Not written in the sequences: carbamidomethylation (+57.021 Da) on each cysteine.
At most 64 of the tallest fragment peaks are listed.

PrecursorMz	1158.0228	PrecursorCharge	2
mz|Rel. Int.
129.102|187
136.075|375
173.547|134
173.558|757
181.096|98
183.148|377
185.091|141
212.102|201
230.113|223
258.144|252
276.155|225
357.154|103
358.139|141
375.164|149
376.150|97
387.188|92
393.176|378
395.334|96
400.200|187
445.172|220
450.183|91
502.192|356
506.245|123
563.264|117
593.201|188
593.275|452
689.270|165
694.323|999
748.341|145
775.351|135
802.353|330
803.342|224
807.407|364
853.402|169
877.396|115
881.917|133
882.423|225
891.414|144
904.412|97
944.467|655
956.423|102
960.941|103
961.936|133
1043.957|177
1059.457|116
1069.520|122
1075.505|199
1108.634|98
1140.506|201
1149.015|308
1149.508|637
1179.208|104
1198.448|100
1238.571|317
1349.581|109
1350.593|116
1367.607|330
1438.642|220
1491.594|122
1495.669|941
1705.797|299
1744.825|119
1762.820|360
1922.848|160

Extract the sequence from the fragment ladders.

The precursor appears at m/z 1158.0228 with charge 2+; its neutral mass is 2314.031 Da.

y ions in order from the C-terminus, measured from water plus a proton (19.018):
y2 276.155: +257.137 = a gap that may be E + K, or R + T (this step gives no order)
y4 506.245: +230.090 = a gap that may be E + T, or M + V (this step gives no order)
y5 593.275: +87.030 = S
y6 694.323: +101.048 = T
y7 807.407: +113.084 = L/I
y8 944.467: +137.060 = H
y9 1075.505: +131.038 = M
y10 1238.571: +163.066 = Y
y11 1367.607: +129.036 = E
y12 1438.642: +71.035 = A
y13 1495.669: +57.027 = G
y15 1705.797: +210.128 = a gap that may be L/I + P (this step gives no order)
y16 1762.820: +57.023 = G
y17 1922.848: +160.028 = C(+57.02)
From the last y ion up to MH+: 392.19 = residues left unassigned

b series (read from the N-terminus; start 1.007, a proton):
b2 230.113: +229.106 = a gap that may be Q + T (this step gives no order)
b3 393.176: +163.063 = Y

These singly charged ions give only part of the sequence: <229.106>YCG<210.128>GAEYMHLTS<230.090><257.137>. L is written for L/I.

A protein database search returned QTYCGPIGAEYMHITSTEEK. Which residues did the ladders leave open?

229.106 = QT (calculated 229.106)
210.128 = PI (calculated 210.137)
230.090 = TE (calculated 230.090)
257.137 = EK (calculated 257.138)
Peptide mass: 2314.025 Da (calculated).

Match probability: 99%
What each peak is:
y2 276.155
y4 506.245
y5 593.275
y6 694.323
y7 807.407
y8 944.467
y9 1075.505
y10 1238.571
y11 1367.607
y12 1438.642
y13 1495.669
y13++ 748.341
y15 1705.797
y15++ 853.402
y16 1762.820
y16++ 881.917
y17 1922.848
y17++ 961.936
b2 230.113
b3 393.176
y1-H2O 129.102
y2-H2O 258.144
y3-H2O 387.188
y11-NH3 1350.593
y16-H2O 1744.825
b2-H2O 212.102
b3-H2O 375.164
b3-NH3 376.150
b5-NH3 593.201
b6-H2O 689.270
b7-H2O 802.353
b7-NH3 803.342
b10-H2O 1059.457
b13-NH3 1491.594
p-H2O++ 1149.015
p-NH3++ 1149.508
Imm-Y 136.075
y16++ iso1 882.423